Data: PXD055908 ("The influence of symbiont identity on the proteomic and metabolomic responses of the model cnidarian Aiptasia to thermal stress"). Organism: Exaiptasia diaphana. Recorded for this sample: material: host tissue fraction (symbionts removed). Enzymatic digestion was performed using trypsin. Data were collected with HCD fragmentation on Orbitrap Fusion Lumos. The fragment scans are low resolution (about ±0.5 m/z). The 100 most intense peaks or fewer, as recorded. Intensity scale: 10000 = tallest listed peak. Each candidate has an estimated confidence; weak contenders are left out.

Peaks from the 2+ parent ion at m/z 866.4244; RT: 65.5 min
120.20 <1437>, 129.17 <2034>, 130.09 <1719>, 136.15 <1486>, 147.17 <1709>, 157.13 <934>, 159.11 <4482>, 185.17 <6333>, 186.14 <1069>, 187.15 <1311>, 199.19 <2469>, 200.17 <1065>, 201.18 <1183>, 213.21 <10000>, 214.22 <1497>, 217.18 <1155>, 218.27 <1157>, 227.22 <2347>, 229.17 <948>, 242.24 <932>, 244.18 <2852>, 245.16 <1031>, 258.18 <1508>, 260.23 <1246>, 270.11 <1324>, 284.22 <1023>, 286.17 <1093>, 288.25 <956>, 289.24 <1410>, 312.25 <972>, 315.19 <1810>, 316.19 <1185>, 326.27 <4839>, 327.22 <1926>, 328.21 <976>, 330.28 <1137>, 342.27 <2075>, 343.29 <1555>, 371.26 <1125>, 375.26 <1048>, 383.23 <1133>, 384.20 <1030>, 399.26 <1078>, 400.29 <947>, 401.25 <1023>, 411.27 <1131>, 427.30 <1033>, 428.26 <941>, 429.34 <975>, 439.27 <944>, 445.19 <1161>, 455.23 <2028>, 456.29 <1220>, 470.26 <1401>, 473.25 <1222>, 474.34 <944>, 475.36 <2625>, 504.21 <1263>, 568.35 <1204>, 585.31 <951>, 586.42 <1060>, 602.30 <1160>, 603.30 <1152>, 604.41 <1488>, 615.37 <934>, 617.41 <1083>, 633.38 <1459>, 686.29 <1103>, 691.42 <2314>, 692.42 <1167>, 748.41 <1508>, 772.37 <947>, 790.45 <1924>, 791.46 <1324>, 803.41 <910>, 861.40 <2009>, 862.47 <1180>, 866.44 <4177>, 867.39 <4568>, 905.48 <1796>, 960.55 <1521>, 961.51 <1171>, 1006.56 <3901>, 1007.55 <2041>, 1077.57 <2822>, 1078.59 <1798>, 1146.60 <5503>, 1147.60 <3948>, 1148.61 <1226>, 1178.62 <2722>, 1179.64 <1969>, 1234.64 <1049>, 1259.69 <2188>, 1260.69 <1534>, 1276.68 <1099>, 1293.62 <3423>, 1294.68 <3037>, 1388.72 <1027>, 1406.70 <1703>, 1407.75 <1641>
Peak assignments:
y1 +K: 147.17
y2 +L: 260.23
y3 +D: 375.26
y4 +E: 504.21
y5 +E: 633.38
y6 +D: 748.41
y7 +L: 861.40
y8 +V: 960.55
y10 +GE: 1146.60
y11 +I: 1259.69
b5: 473.25
b6 +I: 586.42
b8 +GE: 772.37
y1-18: 129.17
y2-18: 242.24
b5-18: 455.23
b6-18: 568.35
a5: 445.19
a7 or y5-18: 615.37
y7 13C: 862.47
y8 13C: 961.51
y10 13C: 1147.60
y11 13C: 1260.69
ID: GTWGAIGEVLDEEDLK 0.99
Elemental formula: C76H118N18O28 | Monoisotopic mass: 1730.8363 Da | Bonds covered: 10 of 15 | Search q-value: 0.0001 | Taxon: Exaiptasia diaphana | Precursor neutral mass: 1730.834 Da